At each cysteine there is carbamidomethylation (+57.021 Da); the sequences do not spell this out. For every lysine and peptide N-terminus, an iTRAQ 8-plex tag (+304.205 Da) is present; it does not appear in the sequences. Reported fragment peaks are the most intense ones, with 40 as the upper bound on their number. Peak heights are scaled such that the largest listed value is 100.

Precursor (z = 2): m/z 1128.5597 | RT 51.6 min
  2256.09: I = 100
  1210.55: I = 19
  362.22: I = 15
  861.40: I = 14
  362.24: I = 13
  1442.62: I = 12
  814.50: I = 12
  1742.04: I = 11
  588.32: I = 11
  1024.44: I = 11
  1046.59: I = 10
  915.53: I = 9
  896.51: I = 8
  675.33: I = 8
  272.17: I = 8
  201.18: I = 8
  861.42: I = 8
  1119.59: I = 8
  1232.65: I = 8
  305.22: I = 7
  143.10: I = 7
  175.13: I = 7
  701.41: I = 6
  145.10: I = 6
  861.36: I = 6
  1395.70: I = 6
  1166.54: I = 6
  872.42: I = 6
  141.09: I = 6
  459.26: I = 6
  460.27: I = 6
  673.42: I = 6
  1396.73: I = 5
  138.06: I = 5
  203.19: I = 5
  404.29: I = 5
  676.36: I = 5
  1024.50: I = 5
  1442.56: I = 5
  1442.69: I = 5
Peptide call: GPELLTM[Oxidation]WFGESEANVR 0.50; GPELLTMW[Oxidation]FGESEANVR 0.40
From protein: Transitional endoplasmic reticulum ATPase (VCP, A0ABI7XMA1)
Residues: 544-560
Species: Felis catus
Neutral mass: 2255.105 Da
Marked peaks, taking the likeliest candidate:
  2256.09: I = 100 unassigned
  1210.55: I = 19 unassigned
  362.22: I = 15 unassigned
  861.40: I = 14 y8
  362.24: I = 13 b1
  1442.62: I = 12 y12
  814.50: I = 12 b5
  1742.04: I = 11 unassigned
  588.32: I = 11 b3
  1024.44: I = 11 unassigned
  1046.59: I = 10 unassigned
  915.53: I = 9 b6
  896.51: I = 8 unassigned
  675.33: I = 8 y6
  272.17: I = 8 unassigned
  201.18: I = 8 unassigned
  861.42: I = 8 unassigned
  1119.59: I = 8 unassigned
  1232.65: I = 8 unassigned
  305.22: I = 7 unassigned
  143.10: I = 7 unassigned
  175.13: I = 7 unassigned
  701.41: I = 6 b4
  145.10: I = 6 unassigned
  861.36: I = 6 unassigned
  1395.70: I = 6 b9
  1166.54: I = 6 unassigned
  872.42: I = 6 unassigned
  141.09: I = 6 unassigned
  459.26: I = 6 y4
  460.27: I = 6 unassigned
  673.42: I = 6 a4
  1396.73: I = 5 unassigned
  138.06: I = 5 unassigned
  203.19: I = 5 unassigned
  404.29: I = 5 unassigned
  676.36: I = 5 unassigned
  1024.50: I = 5 unassigned
  1442.56: I = 5 unassigned
  1442.69: I = 5 unassigned

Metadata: The biological material was derived from Felis catus. Sample conditions: time: 7 days post-infection. Proteins were subjected to digestion with trypsin. The peptides were measured on TripleTOF 5600.